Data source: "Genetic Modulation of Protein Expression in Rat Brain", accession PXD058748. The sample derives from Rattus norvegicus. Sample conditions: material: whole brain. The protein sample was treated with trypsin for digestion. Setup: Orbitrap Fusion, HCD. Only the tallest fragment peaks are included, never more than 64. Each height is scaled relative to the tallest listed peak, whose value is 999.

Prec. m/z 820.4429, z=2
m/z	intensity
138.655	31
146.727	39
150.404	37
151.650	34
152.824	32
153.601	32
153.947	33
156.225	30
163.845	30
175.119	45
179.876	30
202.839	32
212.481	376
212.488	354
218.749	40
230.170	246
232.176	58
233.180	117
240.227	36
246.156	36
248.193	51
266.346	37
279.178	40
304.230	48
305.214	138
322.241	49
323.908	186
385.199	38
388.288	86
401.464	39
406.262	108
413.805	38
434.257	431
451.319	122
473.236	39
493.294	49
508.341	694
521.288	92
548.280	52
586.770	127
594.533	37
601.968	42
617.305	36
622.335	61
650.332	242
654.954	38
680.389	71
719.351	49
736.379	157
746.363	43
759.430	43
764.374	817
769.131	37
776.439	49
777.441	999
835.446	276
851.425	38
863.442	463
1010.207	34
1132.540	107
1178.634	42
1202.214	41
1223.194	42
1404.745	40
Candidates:
  [TMTpro]-ESENVPGDGK[TMTpro] [0.99]
Modified residues: a TMTpro tag on the N-terminus and a TMTpro tag on K10
Formula: C57[13C]14H116N14[15N]4O25
Theoretical neutral mass: 1638.8710 Da
Precursor error: +0.1 ppm
Protein match: RB binding protein 6, ubiquitin ligase (Rbbp6, A0ABK0LEQ4)
Location: 959-968
Protein's organism: Rattus norvegicus
Neutral mass: 1638.871 Da
Order not shown by the fragments: G7-D8
Assigned peaks:
y(1) +K[TMTpro]: 451.319
y(2) +G: 508.341
y(4) +GD: 680.389
y(5) +P: 777.441
b(1) +[TMTpro]-E: 434.257
b(2) +S: 521.288
b(3) +E: 650.332
b(4) +N: 764.374
b(5) +V: 863.442
b(8) +PGD: 1132.540
y(5)-H2O: 759.430
b(4)-H2O: 746.363
a(1): 406.262
a(2): 493.294
a(3): 622.335
a(4): 736.379
a(5): 835.446
tag ion: 305.214